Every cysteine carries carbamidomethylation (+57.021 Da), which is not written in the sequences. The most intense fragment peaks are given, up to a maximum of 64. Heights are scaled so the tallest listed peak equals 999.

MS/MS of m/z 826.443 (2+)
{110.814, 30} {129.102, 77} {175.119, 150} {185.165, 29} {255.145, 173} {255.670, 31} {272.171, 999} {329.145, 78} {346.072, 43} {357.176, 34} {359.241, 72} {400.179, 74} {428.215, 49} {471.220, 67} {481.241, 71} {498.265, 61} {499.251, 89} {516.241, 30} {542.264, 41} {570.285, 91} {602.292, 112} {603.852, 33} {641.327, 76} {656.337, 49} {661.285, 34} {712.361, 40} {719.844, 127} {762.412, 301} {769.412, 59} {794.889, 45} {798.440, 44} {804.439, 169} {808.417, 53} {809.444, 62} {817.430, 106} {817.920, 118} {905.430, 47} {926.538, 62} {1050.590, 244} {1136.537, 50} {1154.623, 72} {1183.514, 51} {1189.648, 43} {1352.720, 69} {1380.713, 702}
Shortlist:
* TNTERPLAISAPEPR 99%
Modified residues: none
Formula: C70H118N22O24
Share of listed intensity explained: 61%
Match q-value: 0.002
Fragment annotation: y_1 = 175.119, y_2-17 = 255.145, y_2 = 272.171, y_4-17 = 481.241, y_4 = 498.265, b_5 = 602.292, y_11^2+ = 603.852, y_6 = 656.337, y_7 = 769.412, precursor-18^2+ = 817.430, precursor-17^2+ = 817.920, y_10 = 1050.590, b_11 = 1154.623, y_11-17 = 1189.648, a_13 = 1352.720, b_13 = 1380.713

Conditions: Proteins were digested with trypsin. Measured on Orbitrap Exploris 480 (HCD).